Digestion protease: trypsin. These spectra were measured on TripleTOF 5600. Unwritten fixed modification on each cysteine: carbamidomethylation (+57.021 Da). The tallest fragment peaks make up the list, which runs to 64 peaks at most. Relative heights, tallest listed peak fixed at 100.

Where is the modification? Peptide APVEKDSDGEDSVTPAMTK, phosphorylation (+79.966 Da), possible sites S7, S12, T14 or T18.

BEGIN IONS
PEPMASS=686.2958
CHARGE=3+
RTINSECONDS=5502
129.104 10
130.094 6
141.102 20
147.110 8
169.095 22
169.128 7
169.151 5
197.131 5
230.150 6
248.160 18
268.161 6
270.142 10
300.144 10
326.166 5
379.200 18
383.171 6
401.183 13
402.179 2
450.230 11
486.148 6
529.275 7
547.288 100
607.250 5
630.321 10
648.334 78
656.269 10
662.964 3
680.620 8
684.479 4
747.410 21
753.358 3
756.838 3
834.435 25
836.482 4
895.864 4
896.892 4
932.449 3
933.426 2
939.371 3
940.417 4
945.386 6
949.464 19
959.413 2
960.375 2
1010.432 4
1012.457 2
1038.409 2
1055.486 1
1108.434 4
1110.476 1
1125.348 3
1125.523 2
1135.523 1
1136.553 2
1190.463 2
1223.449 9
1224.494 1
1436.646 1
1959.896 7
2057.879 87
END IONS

Evidence: y8 at 834.435, y9 at 949.464 and b11 at 1223.449. Fits S7. Does not fit S12. y6 at 648.334, y7 at 747.410 and y8 at 834.435 can be matched with the modification on S7, but not with it on T14. The assignment to S7 agrees with y5 at 547.288, y6 at 648.334 and y8 at 834.435, while the assignment to T18 does not. The modification is on S7: APVEKDS[+79.9663]DGEDSVTPAMTK.

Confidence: very high, 99%
Annotation: {"147.11": "y1", "248.16": "y2", "379.20": "y3", "450.23": "y4", "547.29": "y5", "648.33": "y6", "747.41": "y7", "834.44": "y8", "949.46": "y9", "1135.52": "y11", "169.10": "b2", "268.16": "b3", "1108.43": "b10", "1223.45": "b11", "230.15": "y2-H2O", "529.28": "y5-H2O", "630.32": "y6-H2O", "932.45": "y9-NH3", "1010.43": "b10-H3PO4", "141.10": "a2", "680.62": "precursor-NH3^3", "270.14": "TPA internal", "401.18": "TPAM internal"}